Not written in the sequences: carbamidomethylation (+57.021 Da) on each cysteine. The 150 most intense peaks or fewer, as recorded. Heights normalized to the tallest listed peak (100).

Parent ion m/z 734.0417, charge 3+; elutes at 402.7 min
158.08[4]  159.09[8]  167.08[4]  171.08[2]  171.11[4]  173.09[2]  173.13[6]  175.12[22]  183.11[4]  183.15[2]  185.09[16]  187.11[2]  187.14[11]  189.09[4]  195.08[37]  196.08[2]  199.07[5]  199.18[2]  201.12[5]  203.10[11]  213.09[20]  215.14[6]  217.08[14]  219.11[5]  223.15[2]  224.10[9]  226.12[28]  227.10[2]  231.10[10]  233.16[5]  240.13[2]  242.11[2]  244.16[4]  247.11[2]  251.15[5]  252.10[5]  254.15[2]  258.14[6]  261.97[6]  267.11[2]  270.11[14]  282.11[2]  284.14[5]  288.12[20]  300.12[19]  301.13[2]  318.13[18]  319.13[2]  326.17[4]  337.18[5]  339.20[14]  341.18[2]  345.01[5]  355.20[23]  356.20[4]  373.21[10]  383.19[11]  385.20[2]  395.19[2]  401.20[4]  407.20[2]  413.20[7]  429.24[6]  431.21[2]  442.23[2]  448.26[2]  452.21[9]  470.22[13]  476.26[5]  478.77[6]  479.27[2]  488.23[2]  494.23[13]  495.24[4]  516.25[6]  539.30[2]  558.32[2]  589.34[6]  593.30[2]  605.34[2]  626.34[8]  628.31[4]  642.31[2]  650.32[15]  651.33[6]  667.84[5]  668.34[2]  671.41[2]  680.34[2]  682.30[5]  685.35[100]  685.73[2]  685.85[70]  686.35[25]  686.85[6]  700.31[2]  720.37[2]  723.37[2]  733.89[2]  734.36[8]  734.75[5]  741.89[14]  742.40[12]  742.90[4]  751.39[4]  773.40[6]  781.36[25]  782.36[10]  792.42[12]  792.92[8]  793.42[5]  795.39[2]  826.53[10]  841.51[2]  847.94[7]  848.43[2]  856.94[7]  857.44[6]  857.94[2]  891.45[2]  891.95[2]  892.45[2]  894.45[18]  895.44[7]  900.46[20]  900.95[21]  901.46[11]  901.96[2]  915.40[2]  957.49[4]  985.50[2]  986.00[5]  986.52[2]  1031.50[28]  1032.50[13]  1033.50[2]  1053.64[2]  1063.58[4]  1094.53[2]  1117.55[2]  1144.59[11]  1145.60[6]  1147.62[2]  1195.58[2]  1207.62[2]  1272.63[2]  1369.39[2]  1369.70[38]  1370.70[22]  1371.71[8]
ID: ETGLSETLPQLHIMGVGFDR
Confidence in the match: very strong, 99%
Mods: none | Elemental formula: C96H154N26O31S | Monoisotopic mass: 2199.0994 Da | Mass error: +1.8 ppm | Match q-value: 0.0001 | Protein: Hypoxia up-regulated protein 1 (TRIADDRAFT_33578, B3SCT3) | Observed mass: 2199.103 Da | Order not shown by the fragments: E1-T2, F18-D19
Peak labels: internal-GL at 171.11, internal-LS-28 at 173.13, y1 at 175.12, internal-LS-18 at 183.11, internal-TL-28 at 187.14, internal-SE-28 at 189.09, internal-SE-18 at 199.07, internal-LS at 201.12, a2 at 203.10, b2-18 at 213.09, internal-TL at 215.14, internal-SE at 217.08, y3^2 at 219.11, internal-LH-28 at 223.15, internal-PQ at 226.12, b2 at 231.10, internal-GLS-18 at 240.13, internal-LH at 251.15, internal-GLS at 258.14, b3-18 at 270.11, b3 at 288.12, internal-SET-18 at 300.12, internal-SET at 318.13, internal-SET 13C at 319.13, internal-LPQ at 339.20, a4 at 373.21, b4-18 at 383.19, b4 at 401.20, internal-LSET at 431.21, b5-18 at 470.22, internal-PQLH at 476.26, b5 at 488.23, y4 at 494.23, y4 13C at 495.24, y9^2 at 516.25, internal-PQLHI at 589.34, y5 at 593.30, y11-17^2 at 628.31, y6 at 650.32, y6 13C at 651.33, y12^2 at 685.35, y12^2 13C at 685.85, y12^2 13C2 at 686.35, y12^2 13C3 at 686.85, b7-18 at 700.31, y13^2 at 741.89, y13^2 13C at 742.40, y13^2 13C2 at 742.90, y7 at 781.36, y7 13C at 782.36, y14^2 at 792.42, y14^2 13C at 792.92, y14^2 13C2 at 793.42, b15-18^2 at 795.39, y15-18^2 at 847.94, y15^2 at 856.94, y15^2 13C at 857.44, y15^2 13C2 at 857.94, y16-18^2 at 891.45, y16-17^2 at 891.95, y16-17^2 13C at 892.45, y8 at 894.45, y8 13C at 895.44, y16^2 at 900.46, y16^2 13C at 900.95, y16^2 13C2 at 901.46, y16^2 13C3 at 901.96, y18^2 at 985.50, y9 at 1031.50, y9 13C at 1032.50, y10 at 1144.59, y10 13C at 1145.60, y11 at 1272.63, y12 at 1369.70, y12 13C at 1370.70, y12 13C2 at 1371.71

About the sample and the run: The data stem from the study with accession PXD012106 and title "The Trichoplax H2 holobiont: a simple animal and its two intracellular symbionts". This sample is of Trichoplax sp. H2 origin. Recorded for this sample: material: whole animals. The proteins were cleaved with trypsin. Precursors were fragmented using HCD; instrument: Q Exactive.